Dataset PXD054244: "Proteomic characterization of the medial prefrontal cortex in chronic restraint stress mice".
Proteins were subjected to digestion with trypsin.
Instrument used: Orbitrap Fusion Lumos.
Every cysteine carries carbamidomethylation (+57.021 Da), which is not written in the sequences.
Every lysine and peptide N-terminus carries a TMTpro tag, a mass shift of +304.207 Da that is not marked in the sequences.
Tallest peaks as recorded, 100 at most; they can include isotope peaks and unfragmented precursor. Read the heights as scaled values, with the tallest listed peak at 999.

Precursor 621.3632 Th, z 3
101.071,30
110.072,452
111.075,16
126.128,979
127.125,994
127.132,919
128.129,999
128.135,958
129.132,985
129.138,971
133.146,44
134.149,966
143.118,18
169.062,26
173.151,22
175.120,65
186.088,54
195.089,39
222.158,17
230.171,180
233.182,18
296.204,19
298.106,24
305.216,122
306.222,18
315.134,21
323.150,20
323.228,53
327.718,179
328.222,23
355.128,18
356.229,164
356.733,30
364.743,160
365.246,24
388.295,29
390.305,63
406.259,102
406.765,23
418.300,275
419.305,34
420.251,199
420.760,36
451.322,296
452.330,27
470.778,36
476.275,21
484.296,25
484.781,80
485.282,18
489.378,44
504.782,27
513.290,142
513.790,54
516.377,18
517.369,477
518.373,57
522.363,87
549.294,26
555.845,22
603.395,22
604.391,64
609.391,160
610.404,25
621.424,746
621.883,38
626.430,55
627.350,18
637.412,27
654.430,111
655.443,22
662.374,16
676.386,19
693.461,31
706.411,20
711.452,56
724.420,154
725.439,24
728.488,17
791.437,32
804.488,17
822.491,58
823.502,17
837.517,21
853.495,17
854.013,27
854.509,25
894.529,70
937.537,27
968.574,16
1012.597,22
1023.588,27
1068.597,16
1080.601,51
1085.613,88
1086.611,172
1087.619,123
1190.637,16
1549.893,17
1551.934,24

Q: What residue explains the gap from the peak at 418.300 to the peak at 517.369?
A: Delta = 99.069; match: valine (V) (residue mass 99.068).

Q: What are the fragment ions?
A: 128.129 (tag reporter) | 127.125 (tag reporter) | 129.132 (tag reporter) | 126.128 (tag reporter) | 129.138 (tag reporter) | 134.149 (tag reporter) | 128.135 (tag reporter) | 127.132 (tag reporter) | 517.369 (b2) | 110.072 (Imm-H) | 451.322 (y1) | 418.300 (b1) | 327.718 (b3 2+) | 356.229 (b4 2+) | 609.391 (y3) | 724.420 (y4) | 513.290 (b7 2+) | 305.216 (tag ion) | 654.430 (b3) | 522.363 (y2) | 484.781 (b6 2+) | 894.529 (y6) | 390.305 (a1) | 822.491 (b5-NH3) | 518.373 (b2 M+1) | 711.452 (b4) | 626.430 (a3) | 513.790 (b7 2+ M+1) | 186.088 (int(GQ)) | 133.146 (tag reporter) | 489.378 (a2) | 195.089 (int(HG)) | 419.305 (b1 M+1) | 356.733 (b4 2+ M+1) | 101.071 (Imm-Q) | 504.782 (b7-NH3 2+) | 328.222 (b3 2+ M+1) | 315.134 (int(GQE)) | 323.150 (int(HGQ)) | 706.411 (y4-H2O) | 627.350 (b9 2+) | 306.222 (tag ion M+1) | 485.282 (b6 2+ M+1) | 111.075 (Imm-H M+1) | 1190.637 (y9-H2O)

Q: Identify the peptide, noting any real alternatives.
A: LVHGQEGLDSAK [almost certain, 99%]

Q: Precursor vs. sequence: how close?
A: Calc. m/z 621.3591, error +6.6 ppm.

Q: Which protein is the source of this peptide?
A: Tyrosine--tRNA ligase, mitochondrial (Yars2, Q8BYL4), residues 351 to 362.